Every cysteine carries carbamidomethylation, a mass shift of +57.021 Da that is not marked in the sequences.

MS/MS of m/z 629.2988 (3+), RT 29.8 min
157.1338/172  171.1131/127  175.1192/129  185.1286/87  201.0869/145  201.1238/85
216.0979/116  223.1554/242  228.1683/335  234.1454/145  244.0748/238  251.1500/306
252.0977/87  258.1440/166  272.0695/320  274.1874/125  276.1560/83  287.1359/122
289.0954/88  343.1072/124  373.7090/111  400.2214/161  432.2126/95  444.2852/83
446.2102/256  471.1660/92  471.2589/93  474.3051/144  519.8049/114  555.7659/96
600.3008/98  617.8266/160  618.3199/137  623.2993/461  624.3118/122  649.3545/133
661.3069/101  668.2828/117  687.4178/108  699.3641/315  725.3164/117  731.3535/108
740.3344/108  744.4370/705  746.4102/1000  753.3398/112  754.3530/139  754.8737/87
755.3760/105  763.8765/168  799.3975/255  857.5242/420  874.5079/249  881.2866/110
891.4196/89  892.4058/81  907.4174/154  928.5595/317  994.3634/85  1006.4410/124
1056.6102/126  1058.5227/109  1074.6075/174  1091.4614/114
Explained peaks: 201.0869 internal AE, 201.1238 internal SI, 258.1440 y2-H2O, 272.0695 b2-NH3, 276.1560 y2, 289.0954 b2, 343.1072 b3-NH3, 373.7090 y6++, 471.1660 b4-H2O, 471.2589 internal PPYL, 600.3008 internal PPYLE, 617.8266 y10++, 623.2993 precursor-H2O+++, 649.3545 y5, 699.3641 y11++, 740.3344 b12-H2O++, 746.4102 y6, 754.8737 y12-H2O++, 755.3760 y12-NH3++, 763.8765 y12++, 799.3975 y13++, 874.5079 y7, 881.2866 b7-H2O, 994.3634 b8-H2O, 1056.6102 y9-H2O, 1074.6075 y9
Peptide call: QCAEYCSIKPPYLEK (confident, 99%)
Elemental formula: C83H128N20O26S2
Error: -0.2 ppm
Intensity explained: 44%
Bond coverage: 9 of 14
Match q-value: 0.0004
Precursor neutral mass: 1884.875 Da

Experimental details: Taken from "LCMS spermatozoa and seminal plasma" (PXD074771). The specimen is from Equus caballus. Sample details: material: seminal plasma. Protease for the digest: trypsin. MS/MS on Q Exactive HF, fragmentation by HCD.